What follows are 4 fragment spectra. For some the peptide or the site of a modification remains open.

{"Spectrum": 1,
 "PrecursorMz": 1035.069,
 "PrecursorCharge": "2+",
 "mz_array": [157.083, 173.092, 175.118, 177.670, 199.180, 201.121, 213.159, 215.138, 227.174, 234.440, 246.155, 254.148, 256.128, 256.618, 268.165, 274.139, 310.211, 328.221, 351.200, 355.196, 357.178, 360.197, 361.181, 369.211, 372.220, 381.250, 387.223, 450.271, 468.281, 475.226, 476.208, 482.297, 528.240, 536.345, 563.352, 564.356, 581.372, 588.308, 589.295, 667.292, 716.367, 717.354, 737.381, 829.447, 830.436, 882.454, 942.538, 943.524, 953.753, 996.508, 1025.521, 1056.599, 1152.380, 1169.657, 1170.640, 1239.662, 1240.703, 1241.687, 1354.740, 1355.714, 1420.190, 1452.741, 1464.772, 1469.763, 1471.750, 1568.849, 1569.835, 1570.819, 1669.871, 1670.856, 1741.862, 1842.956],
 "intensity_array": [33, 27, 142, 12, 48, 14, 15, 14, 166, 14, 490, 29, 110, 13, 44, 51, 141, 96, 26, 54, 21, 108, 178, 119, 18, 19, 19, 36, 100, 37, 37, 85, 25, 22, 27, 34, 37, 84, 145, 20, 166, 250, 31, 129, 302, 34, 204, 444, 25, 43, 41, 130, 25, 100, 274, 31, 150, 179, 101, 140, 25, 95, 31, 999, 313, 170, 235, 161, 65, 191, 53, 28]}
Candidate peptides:
1. ILTATVDNANILLQIDN(deam)AR	very likely, 85%
2. ILTATVDNANILLQIDNAR as its M+1 isotope	long shot, 10%
Labelled peaks (first sequence): 173.092 (internal TA), 175.118 (y1), 199.180 (a2), 201.121 (internal TV), 215.138 (internal LT), 227.174 (b2), 246.155 (y2), 256.128 (internal TAT-H2O), 274.139 (internal TAT), 310.211 (b3-H2O), 328.221 (b3), 357.178 (internal QID), 361.181 (y3), 381.250 (b4-H2O), 387.223 (internal LTAT), 476.208 (y4), 482.297 (b5-H2O), 581.372 (b6-H2O), 589.295 (y5), 717.354 (y6), 830.436 (y7), 882.454 (b9-NH3), 943.524 (y8), 996.508 (b10-NH3), 1056.599 (y9), 1170.640 (y10), 1241.687 (y11), 1355.714 (y12), 1452.741 (y13-H2O), 1569.835 (y14), 1670.856 (y15), 1842.956 (y17)

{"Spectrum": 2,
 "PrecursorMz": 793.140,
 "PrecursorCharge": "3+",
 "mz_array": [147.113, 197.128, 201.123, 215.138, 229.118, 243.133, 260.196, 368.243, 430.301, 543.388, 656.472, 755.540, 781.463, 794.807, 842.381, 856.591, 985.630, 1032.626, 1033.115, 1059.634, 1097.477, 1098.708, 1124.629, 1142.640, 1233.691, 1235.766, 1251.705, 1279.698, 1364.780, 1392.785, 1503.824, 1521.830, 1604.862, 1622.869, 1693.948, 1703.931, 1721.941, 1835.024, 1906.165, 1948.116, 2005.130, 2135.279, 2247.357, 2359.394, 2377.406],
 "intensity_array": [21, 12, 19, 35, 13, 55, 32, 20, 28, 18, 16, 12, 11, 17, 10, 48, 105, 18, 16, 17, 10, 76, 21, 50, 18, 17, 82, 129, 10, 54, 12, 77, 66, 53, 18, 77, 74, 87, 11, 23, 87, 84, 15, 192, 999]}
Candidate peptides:
1. ELASALK(me)SALSGHLETVILGLLK	likely, 80%
Labelled peaks: 147.113 (y1), 201.123 (internal LS), 215.138 (a2), 243.133 (b2), 260.196 (y2), 430.301 (y4), 543.388 (y5), 656.472 (y6), 755.540 (y7), 856.591 (y8), 985.630 (y9), 1032.626 (y20 2+), 1059.634 (y21-NH3 2+), 1098.708 (y10), 1124.629 (b12-H2O), 1142.640 (b12), 1235.766 (y11), 1251.705 (a13), 1279.698 (b13), 1364.780 (a14), 1392.785 (b14), 1503.824 (b15-H2O), 1521.830 (b15), 1604.862 (b16-H2O), 1622.869 (b16), 1693.948 (a17), 1703.931 (b17-H2O), 1721.941 (b17), 1835.024 (b18), 1906.165 (y18), 1948.116 (b19), 2005.130 (b20), 2135.279 (y21), 2377.406 (precursor)

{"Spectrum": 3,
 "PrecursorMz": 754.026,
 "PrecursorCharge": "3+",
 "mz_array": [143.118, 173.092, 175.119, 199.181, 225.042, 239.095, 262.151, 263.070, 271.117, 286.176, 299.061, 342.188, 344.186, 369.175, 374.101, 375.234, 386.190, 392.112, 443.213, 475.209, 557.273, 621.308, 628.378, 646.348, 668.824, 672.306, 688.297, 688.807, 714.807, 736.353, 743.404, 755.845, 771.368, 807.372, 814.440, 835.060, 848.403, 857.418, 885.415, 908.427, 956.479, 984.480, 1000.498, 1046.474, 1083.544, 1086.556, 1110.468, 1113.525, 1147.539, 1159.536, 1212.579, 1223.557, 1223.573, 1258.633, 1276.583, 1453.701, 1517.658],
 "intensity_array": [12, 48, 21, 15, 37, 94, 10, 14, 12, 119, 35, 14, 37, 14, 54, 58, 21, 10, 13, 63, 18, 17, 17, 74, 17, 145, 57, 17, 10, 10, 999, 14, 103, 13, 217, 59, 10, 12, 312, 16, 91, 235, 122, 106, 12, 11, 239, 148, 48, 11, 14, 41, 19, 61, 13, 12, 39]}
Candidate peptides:
1. RGQTGGDVNVEM(ox)DAAPGVDLSR	near certain, 99%
Labelled peaks: 175.119 (y1), 262.151 (y2), 263.070 (internal M(ox)D), 342.188 (b3), 369.175 (internal PGVD), 374.101 (internal EM(ox)D-H2O), 375.234 (y3), 386.190 (b8 2+), 392.112 (internal EM(ox)D), 443.213 (b9 2+), 557.273 (b6), 646.348 (y6), 672.306 (b7), 688.297 (b13 2+), 714.807 (b14-H2O 2+), 743.404 (y7), 771.368 (b8), 814.440 (y8), 857.418 (a9), 885.415 (b9), 984.480 (b10), 1000.498 (y10), 1083.544 (y11-CH4SO), 1113.525 (b11), 1147.539 (y11), 1212.579 (y12-CH4SO), 1276.583 (y12), 1517.658 (b15)

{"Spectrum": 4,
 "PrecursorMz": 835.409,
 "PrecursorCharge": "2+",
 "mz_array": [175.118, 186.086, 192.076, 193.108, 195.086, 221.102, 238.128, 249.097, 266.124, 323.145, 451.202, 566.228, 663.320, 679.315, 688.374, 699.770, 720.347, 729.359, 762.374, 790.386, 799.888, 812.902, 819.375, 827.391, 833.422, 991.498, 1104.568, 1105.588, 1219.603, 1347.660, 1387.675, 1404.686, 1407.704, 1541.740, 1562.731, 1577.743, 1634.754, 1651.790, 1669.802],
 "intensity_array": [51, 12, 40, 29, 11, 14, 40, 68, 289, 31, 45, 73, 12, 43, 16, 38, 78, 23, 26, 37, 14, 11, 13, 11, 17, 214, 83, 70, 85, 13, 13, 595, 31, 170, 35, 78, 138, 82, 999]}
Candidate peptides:
1. AH(cam)GQDLGTLGSC(cam)LQR	likely, 70%
Labelled peaks: 175.118 (y1), 186.086 (internal GQ), 238.128 (a2), 266.124 (b2), 323.145 (b3), 451.202 (b4), 566.228 (b5), 663.320 (y5), 679.315 (b6), 720.347 (y6), 799.888 (y14 2+), 819.375 (b8-H2O), 833.422 (y7), 991.498 (y9), 1104.568 (y10), 1219.603 (y11), 1347.660 (y12), 1387.675 (y13-NH3), 1404.686 (y13), 1669.802 (precursor)

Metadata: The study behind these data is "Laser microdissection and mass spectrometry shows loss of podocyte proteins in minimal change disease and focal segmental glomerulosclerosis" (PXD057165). The analysed material came from Homo sapiens. Proteolysis was carried out with trypsin. Instrument: Q Exactive.